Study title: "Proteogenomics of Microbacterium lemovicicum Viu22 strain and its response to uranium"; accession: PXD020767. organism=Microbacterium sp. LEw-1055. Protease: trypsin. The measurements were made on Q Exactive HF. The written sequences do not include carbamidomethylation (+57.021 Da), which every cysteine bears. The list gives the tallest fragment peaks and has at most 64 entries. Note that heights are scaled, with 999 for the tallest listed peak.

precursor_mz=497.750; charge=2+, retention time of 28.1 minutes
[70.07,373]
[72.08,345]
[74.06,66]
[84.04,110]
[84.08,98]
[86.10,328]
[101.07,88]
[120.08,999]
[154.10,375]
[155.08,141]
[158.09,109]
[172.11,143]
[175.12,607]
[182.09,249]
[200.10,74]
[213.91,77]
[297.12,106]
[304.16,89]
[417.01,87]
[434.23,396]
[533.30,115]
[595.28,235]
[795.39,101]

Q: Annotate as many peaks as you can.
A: F immonium at 120.08; y(1) at 175.12; y(4) at 434.23; V immonium at 72.08; b(2)-H2O at 182.09; a(2) at 172.11; y(5) at 533.30; Q-NH3 immonium at 84.04; y(1)-NH3 at 158.09; b(3)-H2O at 297.12; y(7) at 795.39; a(1) at 101.07; b(2) at 200.10; T immonium at 74.06

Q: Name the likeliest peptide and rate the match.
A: QADFVTASR
Probability: 85%
Not ruled out: none found

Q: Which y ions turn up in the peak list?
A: y1, y4, y5 and y7.

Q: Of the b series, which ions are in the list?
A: b2.